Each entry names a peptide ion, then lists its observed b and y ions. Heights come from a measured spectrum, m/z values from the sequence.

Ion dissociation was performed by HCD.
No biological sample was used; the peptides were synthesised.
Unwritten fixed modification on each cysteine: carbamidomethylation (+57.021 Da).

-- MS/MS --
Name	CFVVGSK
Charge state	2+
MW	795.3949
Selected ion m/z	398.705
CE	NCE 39
       m/e         RA      label
  147.1128         43         y1
  234.1448         43         y2
  291.1663        100         y3
  308.1064         22         b2
  390.2347         59         y4
  407.1747         10         b3
  489.3031         23         y5
  636.3715          6         y6

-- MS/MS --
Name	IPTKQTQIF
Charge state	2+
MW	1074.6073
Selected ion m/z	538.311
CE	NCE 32
       m/e         RA      label
  166.0863         54         y1
  211.1441         13         b2
  279.1703         30         y2
  312.1918          4         b3
  399.2294         45       b7++
  440.2867          4         b4
  455.7715          6       b8++
  481.7689        100       y8++
  568.3453         11         b5
  669.3930          9         b6
  764.4301         11         y6
  797.4516        100         b7
  865.4778         26         y7
  910.5356         16         b8
  962.5306         43         y8

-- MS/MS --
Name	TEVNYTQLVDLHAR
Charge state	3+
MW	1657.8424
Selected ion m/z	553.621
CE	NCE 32
       m/e         RA      label
  175.1190          8         y1
  192.1111          2       y3++
  231.0975        100         b2
  246.1561         12         y2
  248.6532          5       y4++
  306.1666          4       y5++
  330.1660          8         b3
  355.7008          5       y6++
  383.2150         19         y3
  412.2429          4       y7++
  444.2089          4         b4
  476.2722          5       y8++
  496.2990         29         y4
  526.7960         17       y9++
  607.2722          5         b5
  608.3276         13      y10++
  611.3260         56         y5
  665.3491         12      y11++
  708.3199          1         b6
  710.3944         50         y6
  714.8834         10      y12++
  823.4785         38         y7
  836.3785          2         b7
  951.5370         20         y8
 1052.5847         21         y9
 1215.6481          5        y10

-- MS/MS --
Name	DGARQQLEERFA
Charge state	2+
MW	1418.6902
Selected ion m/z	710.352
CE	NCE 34
       m/e         RA      label
  173.0557          4         b2
  237.1234          6         y2
  393.2245          9         y3
  400.1939          6         b4
  522.2671         21         y4
  528.2525          2         b5
  592.2944         13      b10++
  651.3097          6         y5
  652.8389        100      y11++
  656.3110          4         b6
  665.8286          4      b11++
  764.3937          6         y6
  769.3951          4         b7
  892.4523          6         y7
  898.4377         13         b8
 1020.5109          9         y8
 1027.4803          6         b9

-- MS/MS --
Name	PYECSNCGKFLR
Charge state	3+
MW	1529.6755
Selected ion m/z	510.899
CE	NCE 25
       m/e         RA      label
  175.1190          5         y1
  261.1234         19         b2
  288.2030          3         y2
  310.6976          1       y5++
  390.1660          6         b3
  390.7129          3       y6++
  435.2714         14         y3
  447.7343          2       y7++
  491.2504          8       y8++
  550.1966          3         b4
  563.3664          3         y4
  571.2657         36       y9++
  620.3879         10         y5
  635.7870        100      y10++
  637.2286          1         b5
  717.3187         94      y11++
  751.2715          2         b6
  780.4185          4         y6
  894.4614          2         y7
  981.4935          4         y8
 1141.5242          2         y9

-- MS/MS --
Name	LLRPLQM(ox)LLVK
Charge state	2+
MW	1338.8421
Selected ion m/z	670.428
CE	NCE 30
       m/e         RA      label
  147.1128         94         y1
  227.1754        100         b2
  246.1812         35         y2
  383.2765         18         b3
  434.7573         56       b7++
  491.2993         47       b8++
  547.8414         18       b9++
  981.5914         18         b8
 1094.6754         18         b9
 1193.7439         12        b10

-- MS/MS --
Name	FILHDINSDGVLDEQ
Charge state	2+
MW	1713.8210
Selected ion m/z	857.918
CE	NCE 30
       m/e         RA      label
  147.0764        100         y1
  261.1598          7         b2
  276.1190         22         y2
  391.1460         25         y3
  470.7480          1       b8++
  504.2300         21         y4
  511.3027         13         b4
  528.2615          3       b9++
  556.7722         10      b10++
  603.2985          2         y5
  606.3064          3      b11++
  626.3297         30         b5
  660.3199          1         y6
  720.3619          2      b13++
  739.4138         28         b6
  853.4567         20         b7
  862.3788          1         y8
  940.4887          9         b8
 1055.5156         19         b9
 1112.5371         42        b10
 1211.6055         58        b11
 1324.6896         26        b12
 1439.7166         16        b13
 1568.7592          8        b14

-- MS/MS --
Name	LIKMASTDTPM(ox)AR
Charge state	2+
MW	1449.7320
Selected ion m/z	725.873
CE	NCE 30
       m/e         RA      label
  175.1190          5         y1
  227.1754         12         b2
  246.1561          1         y2
  355.2704          9         b3
  486.3109         29         b4
  490.2442         11         y4
  557.3480         13         b5
  591.2919         26         y5
  612.7892        100      y11++
  644.3800          4         b6
  669.3312         10      y12++
  706.3188         10         y6
  745.4277          2         b7
  807.3665         14         y7
  860.4546          4         b8
  894.3986         40         y8
  961.5023          1         b9
  965.4357         58         y9
 1096.4762         46        y10
 1224.5712         14        y11